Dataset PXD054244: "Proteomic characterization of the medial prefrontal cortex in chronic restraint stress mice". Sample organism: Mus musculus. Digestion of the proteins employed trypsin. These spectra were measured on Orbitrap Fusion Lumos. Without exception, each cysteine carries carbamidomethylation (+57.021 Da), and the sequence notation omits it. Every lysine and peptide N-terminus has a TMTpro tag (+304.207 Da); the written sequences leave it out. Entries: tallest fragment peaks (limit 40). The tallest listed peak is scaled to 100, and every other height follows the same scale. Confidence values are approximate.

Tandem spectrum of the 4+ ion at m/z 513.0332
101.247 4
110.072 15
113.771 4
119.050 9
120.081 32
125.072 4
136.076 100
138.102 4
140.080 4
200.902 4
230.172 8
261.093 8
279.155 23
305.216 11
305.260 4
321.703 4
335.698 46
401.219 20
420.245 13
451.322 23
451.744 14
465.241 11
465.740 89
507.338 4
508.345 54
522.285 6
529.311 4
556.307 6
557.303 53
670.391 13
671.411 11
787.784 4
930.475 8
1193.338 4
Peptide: DHIMEIFSTYGK
Chance of being right: 99%
Elemental formula: C81[13C]14H147N17[15N]4O26S
Calculated mass: 2048.0898 Da
Explained intensity: 85%
Bond coverage: 9 of 11
Protein: RNA-binding protein with serine-rich domain 1 (Rnps1, Q99M28)
Position in protein: 175-186
Residues the ladder does not order: F7-T9
Peak labels:
451.322,y1 +K
508.345,y2 +G
671.411,y3 +Y
420.245,b1 +D
557.303,b2 +H
279.155,b2++
670.391,b3 +I
335.698,b3++
401.219,b4++ +M
930.475,b5 +E
465.740,b5++
522.285,b6++ +I
529.311,a2
261.093,internal ME
110.072,imm. H
120.081,imm. F
136.076,imm. Y
305.216,whole tag